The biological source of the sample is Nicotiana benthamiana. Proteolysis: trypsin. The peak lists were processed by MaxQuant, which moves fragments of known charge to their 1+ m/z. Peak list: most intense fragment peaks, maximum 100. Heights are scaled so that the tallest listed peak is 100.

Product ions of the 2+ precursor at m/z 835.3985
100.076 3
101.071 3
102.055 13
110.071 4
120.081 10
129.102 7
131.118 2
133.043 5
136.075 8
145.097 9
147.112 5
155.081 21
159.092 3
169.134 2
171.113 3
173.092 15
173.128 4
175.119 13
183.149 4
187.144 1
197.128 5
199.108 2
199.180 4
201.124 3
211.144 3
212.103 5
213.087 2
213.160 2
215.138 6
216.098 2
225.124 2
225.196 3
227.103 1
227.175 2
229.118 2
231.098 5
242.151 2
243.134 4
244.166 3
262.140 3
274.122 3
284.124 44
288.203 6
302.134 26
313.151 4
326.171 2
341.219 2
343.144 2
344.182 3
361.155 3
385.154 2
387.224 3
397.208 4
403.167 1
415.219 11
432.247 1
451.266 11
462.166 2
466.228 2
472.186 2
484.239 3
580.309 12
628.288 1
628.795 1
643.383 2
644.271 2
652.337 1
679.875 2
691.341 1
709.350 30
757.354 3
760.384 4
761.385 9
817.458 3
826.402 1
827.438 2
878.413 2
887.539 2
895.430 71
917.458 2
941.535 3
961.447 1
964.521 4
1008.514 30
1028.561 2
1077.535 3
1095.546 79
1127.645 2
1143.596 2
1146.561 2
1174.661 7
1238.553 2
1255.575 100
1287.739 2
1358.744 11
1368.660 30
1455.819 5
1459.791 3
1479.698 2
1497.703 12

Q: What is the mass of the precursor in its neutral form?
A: Neutral mass = 2 × (m/z − 1.00728) = 1668.782 Da.

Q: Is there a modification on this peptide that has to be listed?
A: Yes. Modification entry: carbamidomethylation on C5.

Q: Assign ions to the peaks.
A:
175.119,y1
288.203,y2
451.266,y3
580.309,y4
709.350,y5
895.430,y6
1008.514,y7
1095.546,y8
1255.575,y9
628.288,y9 2+
1368.660,y10
1497.703,y11
173.092,b2
302.134,b3
415.219,b4
961.447,b8
691.341,y5-H2O
1077.535,y8-H2O
1238.553,y9-NH3
1479.698,y11-H2O
155.081,b2-H2O
284.124,b3-H2O
397.208,b4-H2O
644.271,b6-H2O
757.354,b7-H2O
145.097,a2
387.224,a4
173.128,int SL-CO
201.124,int SL
213.087,int TE-H2O
215.138,int EL-CO
225.124,int EL-H2O
231.098,int TE
243.134,int EL
274.122,int LC[Carbamidomethyl]
326.171,int TEL-H2O
343.144,int LC[Carbamidomethyl]S-H2O
344.182,int TEL
361.155,int LC[Carbamidomethyl]S
385.154,int ELC[Carbamidomethyl]-H2O
403.167,int ELC[Carbamidomethyl]
102.055,imm(E)
133.043,imm(C(cam))
136.075,imm(Y)
159.092,imm(W)
628.795,y9 2+ isotope

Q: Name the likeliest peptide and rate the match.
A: ATELC[Carbamidomethyl]SLWEEYLR
Posterior probability: 99%

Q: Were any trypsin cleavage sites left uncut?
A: Missed sites: 0.

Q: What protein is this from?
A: Golgin candidate 4 (LOC104245224, A0A1U7YJV3, Nicotiana sylvestris), residues 538 to 550; number of other genes with the same peptide: 1.